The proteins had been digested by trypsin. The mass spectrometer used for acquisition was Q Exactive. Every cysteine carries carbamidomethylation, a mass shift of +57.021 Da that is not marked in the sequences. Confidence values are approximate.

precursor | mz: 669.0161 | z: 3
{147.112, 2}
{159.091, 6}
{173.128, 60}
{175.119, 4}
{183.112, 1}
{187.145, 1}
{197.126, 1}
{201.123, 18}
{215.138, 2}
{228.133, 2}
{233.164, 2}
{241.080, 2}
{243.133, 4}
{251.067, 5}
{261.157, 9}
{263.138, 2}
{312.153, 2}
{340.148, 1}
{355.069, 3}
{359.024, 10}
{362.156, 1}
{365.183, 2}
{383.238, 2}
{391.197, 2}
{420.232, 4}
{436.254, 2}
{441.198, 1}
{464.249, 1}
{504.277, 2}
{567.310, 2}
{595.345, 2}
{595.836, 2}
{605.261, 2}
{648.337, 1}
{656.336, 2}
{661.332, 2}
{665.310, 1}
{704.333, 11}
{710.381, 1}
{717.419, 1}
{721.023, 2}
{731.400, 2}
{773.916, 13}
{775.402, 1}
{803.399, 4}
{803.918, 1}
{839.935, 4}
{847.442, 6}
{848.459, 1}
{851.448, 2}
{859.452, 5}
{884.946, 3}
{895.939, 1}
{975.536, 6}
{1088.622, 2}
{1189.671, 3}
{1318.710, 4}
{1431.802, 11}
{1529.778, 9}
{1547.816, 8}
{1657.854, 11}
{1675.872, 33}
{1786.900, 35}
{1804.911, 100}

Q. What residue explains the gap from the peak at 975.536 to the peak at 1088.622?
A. The residue matching the gap of 113.086 is leucine or isoleucine (L/I), residue mass 113.084.

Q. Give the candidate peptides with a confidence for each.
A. {"SLEEDLETLKSLEKENK": 0.99}

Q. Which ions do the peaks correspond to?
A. y1 +K (147.112) | y2 +N (261.157) | y7 (847.442) | y8 +K (975.536) | y9 +L (1088.622) | y10 +T (1189.671) | y10^2 (595.345) | y11 +E (1318.710) | y12 +L (1431.802) | y13^2 +D (773.916) | y14 +E (1675.872) | y15 +E (1804.911) | b2 +SL (201.123) | y13-17 (1529.778) | y14-18 (1657.854) | y15-18 (1786.900) | b2-18 (183.112) | b3-18 (312.153) | b4-18 (441.198) | a2 (173.128) | internal-TL-28 (187.145) | internal-TL-18 (197.126) | internal-TL (215.138) | internal-LE (243.133)